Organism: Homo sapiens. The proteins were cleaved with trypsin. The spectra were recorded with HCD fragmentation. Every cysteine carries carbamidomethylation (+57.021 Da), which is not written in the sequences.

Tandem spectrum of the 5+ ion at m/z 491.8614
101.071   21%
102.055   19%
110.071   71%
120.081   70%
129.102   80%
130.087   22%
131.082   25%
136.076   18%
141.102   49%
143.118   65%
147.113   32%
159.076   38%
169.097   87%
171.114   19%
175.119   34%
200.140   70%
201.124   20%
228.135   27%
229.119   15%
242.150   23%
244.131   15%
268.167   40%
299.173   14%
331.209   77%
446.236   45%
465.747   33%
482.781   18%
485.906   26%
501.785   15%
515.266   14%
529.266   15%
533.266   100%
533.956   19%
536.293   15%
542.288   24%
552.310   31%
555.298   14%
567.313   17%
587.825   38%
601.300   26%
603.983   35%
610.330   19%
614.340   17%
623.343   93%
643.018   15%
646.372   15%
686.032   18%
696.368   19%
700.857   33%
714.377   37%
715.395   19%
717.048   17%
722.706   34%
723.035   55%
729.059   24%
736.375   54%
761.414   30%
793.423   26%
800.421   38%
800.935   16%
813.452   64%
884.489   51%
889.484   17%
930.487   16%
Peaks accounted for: 175.119 = y1, 331.209 = y3, 446.236 = y4, 533.266 = y5, 793.423 = y7, 930.487 = y8, 465.747 = y8^2, 700.857 = y12^2, 736.375 = y13^2, 800.421 = y14^2, 533.956 = y14^3, 643.018 = y17^3, 686.032 = y18^3, 159.076 = b2, 529.266 = b5, 603.983 = b16^3, 515.266 = y5-18, 610.330 = b6-18, 555.298 = b11-17^2, 131.082 = a2, 242.150 = internal AAV, 299.173 = internal GLQ, 101.071 = Q immonium, 102.055 = E immonium, 110.071 = H immonium, 120.081 = F immonium, 136.076 = Y immonium
Best match: TGLQEVEVKAAVYHHFISDGVR
Reliability: firm, 99%
Modifications: none; Chemical formula: C110H171N31O33; Theoretical neutral mass: 2454.2656 Da; Error: +2.1 ppm; Share of listed intensity explained: 42%; Cleavages seen: 13 of 21; Taxon: Homo sapiens; Precursor neutral mass: 2454.271 Da